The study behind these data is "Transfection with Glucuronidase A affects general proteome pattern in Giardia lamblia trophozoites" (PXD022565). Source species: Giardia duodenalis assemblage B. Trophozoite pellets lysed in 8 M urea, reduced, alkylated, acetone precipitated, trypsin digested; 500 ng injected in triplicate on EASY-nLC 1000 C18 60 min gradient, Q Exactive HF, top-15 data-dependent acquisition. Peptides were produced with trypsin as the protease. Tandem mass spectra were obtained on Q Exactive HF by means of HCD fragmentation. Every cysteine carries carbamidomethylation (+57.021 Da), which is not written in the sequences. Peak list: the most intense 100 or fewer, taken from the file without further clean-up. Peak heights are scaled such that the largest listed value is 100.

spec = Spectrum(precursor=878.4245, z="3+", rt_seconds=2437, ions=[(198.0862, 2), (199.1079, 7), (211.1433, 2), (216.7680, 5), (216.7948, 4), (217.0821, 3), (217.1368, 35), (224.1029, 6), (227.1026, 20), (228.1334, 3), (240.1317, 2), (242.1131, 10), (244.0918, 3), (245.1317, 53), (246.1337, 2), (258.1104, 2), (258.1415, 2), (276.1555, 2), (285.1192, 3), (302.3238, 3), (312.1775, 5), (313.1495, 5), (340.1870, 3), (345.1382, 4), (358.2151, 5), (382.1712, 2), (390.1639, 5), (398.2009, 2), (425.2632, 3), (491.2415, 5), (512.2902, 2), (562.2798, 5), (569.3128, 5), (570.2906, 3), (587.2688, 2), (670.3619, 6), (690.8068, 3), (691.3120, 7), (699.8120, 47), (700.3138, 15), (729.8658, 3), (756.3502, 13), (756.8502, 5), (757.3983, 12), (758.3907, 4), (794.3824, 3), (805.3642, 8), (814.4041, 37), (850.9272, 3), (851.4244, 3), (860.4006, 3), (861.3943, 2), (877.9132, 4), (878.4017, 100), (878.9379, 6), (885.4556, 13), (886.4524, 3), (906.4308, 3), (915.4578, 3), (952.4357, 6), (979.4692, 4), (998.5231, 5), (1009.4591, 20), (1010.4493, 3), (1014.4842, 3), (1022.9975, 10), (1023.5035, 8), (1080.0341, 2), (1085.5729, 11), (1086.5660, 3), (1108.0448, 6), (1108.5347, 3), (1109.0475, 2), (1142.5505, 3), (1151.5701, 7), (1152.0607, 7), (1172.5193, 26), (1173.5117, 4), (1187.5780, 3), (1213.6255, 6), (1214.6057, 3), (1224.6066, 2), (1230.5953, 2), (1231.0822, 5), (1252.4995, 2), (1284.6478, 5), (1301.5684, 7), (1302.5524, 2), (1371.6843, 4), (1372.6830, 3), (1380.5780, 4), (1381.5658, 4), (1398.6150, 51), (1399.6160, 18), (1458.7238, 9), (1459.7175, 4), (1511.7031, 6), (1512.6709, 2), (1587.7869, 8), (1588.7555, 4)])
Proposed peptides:
* ATSASGLSEQIESSAQSLQSTGSLHR isolated at M+1 - 0.90
Mods: none | Formula: C106H178N34O44 | Theoretical neutral mass: 2631.2736 Da | Intensity explained: 23% | Residues the ladder does not order: A1-T2, S3-A4, G6-L7, E9-Q10, H25-R26
Ion assignments: 240.1317 internal SGL-H2O, 242.1131 b3-H2O, 258.1415 internal SGL, 276.1555 y5-H2O²⁺, 312.1775 y2, 313.1495 b4-H2O, 345.1382 internal SEQ, 425.2632 y3, 512.2902 y4, 569.3128 y5, 570.2906 b7-H2O, 670.3619 y6, 729.8658 y14²⁺, 757.3983 y7, 794.3824 y15²⁺, 850.9272 y16²⁺, 851.4244 y16²⁺ 13C, 885.4556 y8, 886.4524 y8 13C, 906.4308 y17-NH3²⁺, 979.4692 y18²⁺, 998.5231 y9, 1014.4842 y19-NH3²⁺, 1022.9975 y19²⁺, 1023.5035 y19²⁺ 13C, 1085.5729 y10, 1108.0448 y21²⁺, 1142.5505 y22-H2O²⁺, 1151.5701 y22²⁺, 1213.6255 y11, 1230.5953 y24²⁺, 1284.6478 y12, 1371.6843 y13, 1372.6830 y13 13C, 1458.7238 y14, 1459.7175 y14 13C, 1587.7869 y15